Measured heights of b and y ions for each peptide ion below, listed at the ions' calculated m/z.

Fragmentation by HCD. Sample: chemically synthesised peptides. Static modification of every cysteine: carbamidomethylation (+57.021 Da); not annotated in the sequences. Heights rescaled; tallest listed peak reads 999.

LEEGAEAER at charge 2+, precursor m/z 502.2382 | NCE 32
175.1190 78 y1
243.1339 548 b2
304.1616 41 y2
316.6536 16 y6²⁺
372.1765 54 b3
375.1987 156 y3
429.1980 17 b4
504.2412 151 y4
575.2784 88 y5
632.2998 484 y6
761.3424 999 y7
890.3850 216 y8

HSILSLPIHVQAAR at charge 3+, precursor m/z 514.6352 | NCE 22
175.1190 92 y1
225.0982 448 b2
341.1932 554 y6²⁺
445.2518 171 y4
446.2616 770 y8²⁺
499.7927 662 b9²⁺
544.3202 401 y5
549.3269 142 b10²⁺
602.8617 522 y11²⁺
659.4037 999 y12²⁺
681.3791 373 y6
702.9197 956 y13²⁺
861.5193 135 b8
891.5159 132 y8

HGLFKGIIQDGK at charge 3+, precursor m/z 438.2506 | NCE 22
147.1128 114 y1
195.0876 34 b2
204.1343 539 y2
280.6556 27 y5²⁺
292.1712 50 b5²⁺
308.1717 61 b3
319.1612 38 y3
337.1976 26 y6²⁺
365.7083 33 y7²⁺
377.2239 115 b7²⁺
433.7660 58 b8²⁺
447.2198 88 y4
455.2401 133 b4
503.2900 42 y9²⁺
555.3087 999 b10²⁺
559.8320 27 y10²⁺
560.3038 273 y5
583.3351 147 b5
588.3428 253 y11²⁺
640.3566 36 b6
673.3879 34 y6
730.4094 232 y7

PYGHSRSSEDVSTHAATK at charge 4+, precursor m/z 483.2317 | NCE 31
147.1128 260 y1
248.1605 178 y2
261.1234 240 b2
264.1505 322 y5²⁺
314.6743 107 y6²⁺
318.1448 55 b3
319.1976 144 y3
349.6721 34 b6²⁺
358.1903 265 y7²⁺
372.8283 143 b10³⁺
390.2347 378 y4
407.7245 231 y8²⁺
465.2380 53 y9²⁺
501.2254 64 b9²⁺
514.2307 253 b14³⁺
527.2936 309 y5
537.9097 152 b15³⁺
538.2606 374 y15³⁺
557.2678 999 y16³⁺
558.7389 953 b10²⁺
561.5887 126 b16³⁺
595.2713 56 b17³⁺
608.2731 189 b11²⁺
611.6223 919 y17³⁺
628.3413 231 y6
702.3129 91 b13²⁺
715.3734 421 y7
738.3578 120 y14²⁺
814.4418 75 y8
835.3981 46 y16²⁺

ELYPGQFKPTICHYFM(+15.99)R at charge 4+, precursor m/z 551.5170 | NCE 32
175.1190 31 y1
243.1339 103 b2
316.6467 10 y4²⁺
322.1544 16 y2
385.1761 51 y5²⁺
414.1916 39 y9³⁺
465.1915 63 y6²⁺
469.2228 89 y3
505.9127 6 y11³⁺
521.7335 23 y7²⁺
548.5989 21 y12³⁺
567.6060 206 y13³⁺
572.2573 39 y8²⁺
578.9485 417 b14³⁺
599.9570 999 y14³⁺
620.7837 329 y9²⁺
632.2861 130 y4
654.3114 136 y15³⁺
684.8312 83 y10²⁺
758.3654 90 y11²⁺
769.3450 77 y5
822.3947 21 y12²⁺
850.9055 113 y13²⁺
867.9191 13 b14²⁺
899.4318 25 y14²⁺
929.3757 52 y6
1042.4597 8 y7
1240.5602 45 y9

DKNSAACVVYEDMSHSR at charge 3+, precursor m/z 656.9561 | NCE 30
175.1190 129 y1
223.1057 27 b4²⁺
244.1292 183 b2
262.1510 110 y2
358.1721 42 b3
366.6583 55 y6²⁺
374.1581 48 b7²⁺
399.2099 64 y3
423.6924 63 b8²⁺
486.2419 165 y4
512.7113 263 y8²⁺
562.2455 67 y9²⁺
587.2784 134 b6
617.2824 220 y5
619.2795 38 b11²⁺
727.3136 66 y12²⁺
732.3093 435 y6
747.3090 240 b7
806.3481 114 y14²⁺
846.3774 319 b8
861.3519 502 y7
863.3696 223 y15²⁺
945.4459 161 b9
1024.4153 999 y8
1108.5092 41 b10
1123.4836 390 y9
1222.5521 51 y10

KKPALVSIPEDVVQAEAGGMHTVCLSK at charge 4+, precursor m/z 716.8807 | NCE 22
129.1022 35 b2²⁺
147.1128 22 y1
257.1972 18 b2
319.2234 14 b6²⁺
362.7394 65 b7²⁺
419.2815 334 b8²⁺
467.8078 19 b9²⁺
507.2596 10 y4
529.9254 25 y15³⁺
532.3292 30 b10²⁺
538.3712 16 b5
545.2626 13 y10²⁺
580.7812 14 y11²⁺
589.8426 46 b11²⁺
601.2906 10 y17³⁺
637.4396 41 b6
639.3768 102 b12²⁺
645.3025 54 y12²⁺
676.6557 999 y19³⁺
680.8210 109 y13²⁺
688.9110 108 b13²⁺
707.3756 25 y6
714.3503 61 y20³⁺
724.4716 79 b7
744.8503 178 y14²⁺
752.9403 44 b14²⁺
794.3845 167 y15²⁺
837.5557 313 b8
843.9188 22 y16²⁺
844.4346 33 y7
870.1085 22 y25³⁺
901.4322 43 y17²⁺
965.9535 37 y18²⁺
1014.4799 542 y19²⁺

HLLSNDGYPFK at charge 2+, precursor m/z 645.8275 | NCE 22
147.1128 53 y1
251.1503 884 b2
294.1812 20 y2
364.2343 140 b3
391.2340 339 y3
450.7141 14 b8²⁺
451.2664 21 b4
499.2405 17 b9²⁺
565.3093 18 b5
577.2980 29 y10²⁺
611.3188 199 y5
680.3362 188 b6
726.3457 23 y6
737.3577 30 b7
840.3887 46 y7
900.4210 311 b8
927.4207 244 y8
1040.5048 999 y9
1144.5422 55 b10
1153.5887 243 y10